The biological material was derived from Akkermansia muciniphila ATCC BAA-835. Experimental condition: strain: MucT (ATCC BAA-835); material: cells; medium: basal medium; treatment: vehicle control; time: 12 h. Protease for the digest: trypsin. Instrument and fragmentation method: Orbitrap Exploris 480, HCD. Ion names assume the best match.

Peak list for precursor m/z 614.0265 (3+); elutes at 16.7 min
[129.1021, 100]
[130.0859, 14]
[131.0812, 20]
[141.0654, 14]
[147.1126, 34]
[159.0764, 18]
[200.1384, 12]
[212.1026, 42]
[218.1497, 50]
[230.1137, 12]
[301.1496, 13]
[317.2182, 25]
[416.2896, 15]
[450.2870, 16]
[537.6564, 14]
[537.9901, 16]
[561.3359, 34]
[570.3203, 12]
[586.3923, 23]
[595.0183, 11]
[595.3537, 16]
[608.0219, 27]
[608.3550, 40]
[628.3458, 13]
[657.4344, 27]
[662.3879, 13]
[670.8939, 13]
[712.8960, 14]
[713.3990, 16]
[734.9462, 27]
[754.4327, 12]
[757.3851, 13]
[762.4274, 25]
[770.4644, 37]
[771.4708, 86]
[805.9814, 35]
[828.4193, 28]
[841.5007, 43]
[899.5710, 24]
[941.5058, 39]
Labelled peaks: y1 at 147.1126, y2 at 218.1497, y3 at 317.2182, y4 at 416.2896, y6 at 586.3923, y7 at 657.4344, y8 at 771.4708, y9 at 899.5710, y9++ at 450.2870, y13++ at 670.8939, y14++ at 734.9462, y15++ at 770.4644, y16++ at 805.9814, y16+++ at 537.6564, y17++ at 841.5007, y17+++ at 561.3359, y18+++ at 595.0183, b2 at 159.0764, b3 at 230.1137, b4 at 301.1496, b7 at 628.3458, b8 at 757.3851, b9 at 828.4193, b10 at 941.5058, b15++ at 712.8960, b16++ at 762.4274, y1-H2O at 129.1021, y1-NH3 at 130.0859, y2-H2O at 200.1384, y13-NH3++ at 662.3879, b2-H2O at 141.0654, b3-H2O at 212.1026, a2 at 131.0812, p-H2O+++ at 608.0219, p-NH3+++ at 608.3550, y16+++ isotope at 537.9901, y18+++ isotope at 595.3537, b15++ isotope at 713.3990
Likeliest peptide: GTAAAKQEALKNAGIVVAK (prob. 0.99)
Mods: none
Elemental formula: C80H142N24O25
Theoretical neutral mass: 1839.0578 Da
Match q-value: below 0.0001
Source protein: Succinate--CoA ligase [ADP-forming] subunit alpha (sucD, B2UMH4)
Position in protein: 259-277
Measured neutral mass: 1839.058 Da
Stretches of unproven order: G14-I15